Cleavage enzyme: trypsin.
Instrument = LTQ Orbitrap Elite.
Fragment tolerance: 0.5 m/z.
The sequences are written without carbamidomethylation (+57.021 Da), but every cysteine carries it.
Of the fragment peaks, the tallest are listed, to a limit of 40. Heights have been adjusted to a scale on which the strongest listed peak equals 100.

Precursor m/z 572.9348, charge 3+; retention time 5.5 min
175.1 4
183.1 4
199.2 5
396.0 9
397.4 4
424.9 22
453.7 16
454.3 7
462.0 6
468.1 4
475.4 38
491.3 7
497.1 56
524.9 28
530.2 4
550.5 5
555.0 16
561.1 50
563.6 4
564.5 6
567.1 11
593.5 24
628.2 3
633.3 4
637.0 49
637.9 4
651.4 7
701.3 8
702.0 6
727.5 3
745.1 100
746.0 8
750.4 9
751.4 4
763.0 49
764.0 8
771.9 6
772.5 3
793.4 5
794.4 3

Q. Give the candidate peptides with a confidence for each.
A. EVSESHVRPENYDR
Chance of being right: 0.99

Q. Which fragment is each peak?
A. y1 175.1 | y9³⁺ 396.0 | y6²⁺ 397.4 | y10³⁺ 424.9 | b8-H2O²⁺ 453.7 | y7²⁺ 475.4 | y12³⁺ 497.1 | y8²⁺ 524.9 | y9²⁺ 593.5 | y10²⁺ 637.0 | b6-H2O 651.4 | y11²⁺ 701.3 | y12²⁺ 745.1 | b7-H2O 750.4 | b7-H2O M+1 751.4 | b13-H2O²⁺ 763.0 | b13²⁺ 771.9 | y6 793.4

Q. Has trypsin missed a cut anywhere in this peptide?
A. None.

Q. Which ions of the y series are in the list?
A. y1, y6, y7, y8, y9, y10, y11 and y12.

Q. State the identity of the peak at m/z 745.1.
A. m/z 745.1 is y12²⁺: the last 12 residues (SESHVRPENYDR), charge 2+.

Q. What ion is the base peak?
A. Ion y12²⁺ is the peak at m/z 745.1: the last 12 residues (SESHVRPENYDR), charge 2+.